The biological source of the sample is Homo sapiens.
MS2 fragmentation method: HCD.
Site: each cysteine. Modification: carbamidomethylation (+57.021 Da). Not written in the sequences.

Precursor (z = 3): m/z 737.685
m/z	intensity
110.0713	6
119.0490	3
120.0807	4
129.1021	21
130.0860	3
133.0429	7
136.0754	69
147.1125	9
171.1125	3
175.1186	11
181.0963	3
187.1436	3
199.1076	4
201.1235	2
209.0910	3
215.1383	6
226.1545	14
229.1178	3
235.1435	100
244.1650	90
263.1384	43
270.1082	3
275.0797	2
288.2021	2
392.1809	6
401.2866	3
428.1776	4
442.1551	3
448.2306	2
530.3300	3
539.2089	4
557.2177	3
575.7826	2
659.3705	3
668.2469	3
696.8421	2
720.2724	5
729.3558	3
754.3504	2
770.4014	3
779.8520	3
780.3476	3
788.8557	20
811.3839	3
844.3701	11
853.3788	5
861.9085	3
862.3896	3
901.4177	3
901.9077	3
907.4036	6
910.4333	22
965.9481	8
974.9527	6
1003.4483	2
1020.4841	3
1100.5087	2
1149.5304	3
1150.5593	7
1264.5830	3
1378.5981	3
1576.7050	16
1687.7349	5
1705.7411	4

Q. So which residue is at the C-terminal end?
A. Residue: lysine (K).

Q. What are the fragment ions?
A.
147.1125 → y1
244.1650 → y2
1150.5593 → y9
575.7826 → y9++
696.8421 → y11++
811.3839 → y13++
861.9085 → y14++
910.4333 → y15++
974.9527 → y16++
263.1384 → b2
392.1809 → b3
129.1021 → y1-H2O
130.0860 → y1-NH3
226.1545 → y2-H2O
965.9481 → y16-H2O++
235.1435 → a2
171.1125 → int(PT-CO)
181.0963 → int(PT-H2O)
199.1076 → int(PT)
201.1235 → int(VE-CO)
229.1178 → int(VE)
428.1776 → int(PTND)
557.2177 → int(PTNDE)
120.0807 → F immonium
133.0429 → C(cam) immonium
136.0754 → Y immonium

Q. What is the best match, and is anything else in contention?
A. YVEPTNDEICEAFRKDPK (99%)